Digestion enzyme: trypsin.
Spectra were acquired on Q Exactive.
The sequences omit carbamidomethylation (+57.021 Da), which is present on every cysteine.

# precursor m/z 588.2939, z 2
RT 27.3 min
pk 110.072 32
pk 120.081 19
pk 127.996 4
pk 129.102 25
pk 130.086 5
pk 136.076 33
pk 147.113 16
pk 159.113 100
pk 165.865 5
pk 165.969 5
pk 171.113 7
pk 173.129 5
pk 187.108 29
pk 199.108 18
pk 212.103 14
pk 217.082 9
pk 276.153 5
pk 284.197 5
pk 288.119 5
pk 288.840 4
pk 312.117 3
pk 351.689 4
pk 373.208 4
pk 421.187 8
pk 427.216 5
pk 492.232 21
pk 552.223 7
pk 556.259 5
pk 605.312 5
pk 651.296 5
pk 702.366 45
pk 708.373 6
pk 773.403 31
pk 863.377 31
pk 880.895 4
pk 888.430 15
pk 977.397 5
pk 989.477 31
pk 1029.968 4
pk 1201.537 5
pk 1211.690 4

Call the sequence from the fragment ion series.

Converting the precursor at m/z 588.2939 (2+) to neutral mass gives 1174.573 Da.

y ions read from the C-terminal end; the starting point is water plus a proton (19.018):
y1 147.113: +128.095 = K
y2 276.153: +129.040 = E
y4 492.232: +216.079 = tentatively D + T, or E + S, order unknown
y5 605.312: +113.080 = L/I
y6 702.366: +97.054 = P
y7 773.403: +71.037 = A
y8 888.430: +115.027 = D
y9 989.477: +101.047 = T
Final y -> MH+: 186.10 = tentatively S + V, order unknown

The steps fix {186.10}TDAPL{216.079}EK, where a mass stands for residues that they leave open. Any L could be I.

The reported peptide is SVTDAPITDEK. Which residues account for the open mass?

SV weighs 186.100, for the gap of 186.10.
TD weighs 216.075, for the gap of 216.079.
The peptide's calculated mass is 1174.572 Da.

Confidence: confident
Identified fragments: y1 (147.113), y2 (276.153), y4 (492.232), y5 (605.312), y6 (702.366), y6++ (351.689), y7 (773.403), y8 (888.430), y9 (989.477), b2 (187.108), y1-H2O (129.102), y1-NH3 (130.086), a2 (159.113), internal-TD (217.082), internal-TDA (288.119), internal-PITD (427.216), internal-PITDE (556.259)